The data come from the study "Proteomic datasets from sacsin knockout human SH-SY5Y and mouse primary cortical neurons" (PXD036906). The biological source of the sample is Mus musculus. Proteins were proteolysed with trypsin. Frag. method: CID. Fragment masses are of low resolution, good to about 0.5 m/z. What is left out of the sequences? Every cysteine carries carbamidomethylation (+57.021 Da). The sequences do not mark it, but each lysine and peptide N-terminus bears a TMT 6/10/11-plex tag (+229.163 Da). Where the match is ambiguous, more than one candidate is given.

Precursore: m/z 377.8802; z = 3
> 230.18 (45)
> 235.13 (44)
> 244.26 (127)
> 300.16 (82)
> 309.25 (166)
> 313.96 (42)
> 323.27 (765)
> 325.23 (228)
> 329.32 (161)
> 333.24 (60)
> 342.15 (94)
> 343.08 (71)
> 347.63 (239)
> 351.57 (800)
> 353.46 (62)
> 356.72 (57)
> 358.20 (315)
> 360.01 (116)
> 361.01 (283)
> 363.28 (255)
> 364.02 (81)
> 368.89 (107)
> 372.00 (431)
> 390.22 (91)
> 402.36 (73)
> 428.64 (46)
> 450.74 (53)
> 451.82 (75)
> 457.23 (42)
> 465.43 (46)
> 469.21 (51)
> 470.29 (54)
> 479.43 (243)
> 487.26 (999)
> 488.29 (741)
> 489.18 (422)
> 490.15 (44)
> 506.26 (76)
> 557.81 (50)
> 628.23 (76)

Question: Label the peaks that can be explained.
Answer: 333.24 (y3); 390.22 (y4); 487.26 (y5); 244.26 (y5²⁺); 402.36 (y7²⁺); 329.32 (b1); 323.27 (b3²⁺); 450.74 (b6²⁺); 479.43 (b7²⁺)

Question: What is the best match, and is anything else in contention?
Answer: VCRPGTGR, confident, 99%

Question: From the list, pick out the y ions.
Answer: y3, y4, y5 and y7.

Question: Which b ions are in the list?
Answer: b1, b3, b6 and b7.